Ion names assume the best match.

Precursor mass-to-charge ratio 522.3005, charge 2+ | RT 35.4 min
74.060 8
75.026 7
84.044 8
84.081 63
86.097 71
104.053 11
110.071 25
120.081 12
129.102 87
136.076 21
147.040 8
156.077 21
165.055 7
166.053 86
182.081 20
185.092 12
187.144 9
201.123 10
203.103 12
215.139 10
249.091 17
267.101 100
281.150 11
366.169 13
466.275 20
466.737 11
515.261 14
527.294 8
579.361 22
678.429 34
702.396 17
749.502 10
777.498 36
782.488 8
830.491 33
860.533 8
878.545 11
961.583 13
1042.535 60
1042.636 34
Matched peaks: y1 = 166.053, y2 = 267.101, y3 = 366.169, b4 = 466.275, b5 = 579.361, b6 = 678.429, b7 = 777.498, b8 = 878.545, y2-64 = 203.103, y2-18 = 249.091, b8-18 = 860.533, a7 = 749.502, internal SI = 201.123, imm(T) = 74.060, imm(K-17) = 84.081, imm(L/I) = 86.097, imm(M) = 104.053, imm(H) = 110.071
Sequence: KSIHIVVTM[Oxidation]
P(correct): 99%
Other candidates: none
PTMs: oxidation on M9
Formula: C46H82N12O13S
Cleavages seen: 5 of 8
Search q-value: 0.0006
Precursor neutral mass: 1042.586 Da
Order not shown by the fragments: K1-H4

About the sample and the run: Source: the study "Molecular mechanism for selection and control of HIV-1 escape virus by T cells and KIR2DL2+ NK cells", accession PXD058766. Organisms in this study: Homo sapiens and Human immunodeficiency virus 1. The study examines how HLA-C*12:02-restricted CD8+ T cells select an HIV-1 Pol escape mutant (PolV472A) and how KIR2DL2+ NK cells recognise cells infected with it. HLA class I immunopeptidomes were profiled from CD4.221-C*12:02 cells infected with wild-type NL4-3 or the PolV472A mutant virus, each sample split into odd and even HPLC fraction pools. Sample details: strain: CD4.221-C*12:02; material: B lymphoblastoid cells; treatment: HIV-1 NL4-3 PolV472A infection; genotype: virus Pol V472A mutant; time: 3 days post infection; extract: HLA class I peptides (W6/32 immunoprecipitation); fraction: odd fraction pool. No protease was added before measurement. Mass spectrometer used: Q Exactive HF.